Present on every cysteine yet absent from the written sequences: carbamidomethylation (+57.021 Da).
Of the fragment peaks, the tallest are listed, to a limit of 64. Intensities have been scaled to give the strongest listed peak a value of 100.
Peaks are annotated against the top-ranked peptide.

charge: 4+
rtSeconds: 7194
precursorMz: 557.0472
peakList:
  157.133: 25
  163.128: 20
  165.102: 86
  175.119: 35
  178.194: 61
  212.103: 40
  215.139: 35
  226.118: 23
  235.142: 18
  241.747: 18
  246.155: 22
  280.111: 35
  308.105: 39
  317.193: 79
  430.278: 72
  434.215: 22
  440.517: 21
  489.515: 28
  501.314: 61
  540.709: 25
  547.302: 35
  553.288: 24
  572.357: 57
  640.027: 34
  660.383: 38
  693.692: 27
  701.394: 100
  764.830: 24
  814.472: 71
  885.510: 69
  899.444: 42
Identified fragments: 175.119 y1 | 246.155 y2 | 280.111 a2 | 308.105 b2 | 317.193 y3 | 430.278 y4 | 501.314 y5 | 572.357 y6 | 640.027 y18^3 | 701.394 y7 | 814.472 y8 | 885.510 y9
Peptide: FCYADKSLLNKAIEAALAAR
ID confidence: 0.99
Mods: only the fixed ones
Molecular formula: C99H161N27O29S
Monoisotopic mass: 2224.1674 Da
Mass error: -3.5 ppm
Source protein: Delta-1-pyrroline-5-carboxylate dehydrogenase, mitochondrial (ALDH4A1, P30038)
Residues: 94-113
Organism: Homo sapiens
Order not shown by the fragments: F1-C2, Y3-K11

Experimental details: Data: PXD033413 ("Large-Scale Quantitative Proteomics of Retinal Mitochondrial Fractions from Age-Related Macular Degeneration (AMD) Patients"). The sample was sourced from Homo sapiens. Recorded for this sample: material: retinal pigment epithelium, organelle-enriched fraction; clinical group: no AMD (Minnesota Grading System stage 1). The enzyme used for digestion was trypsin. The experiment used Orbitrap Fusion Lumos as its mass spectrometer.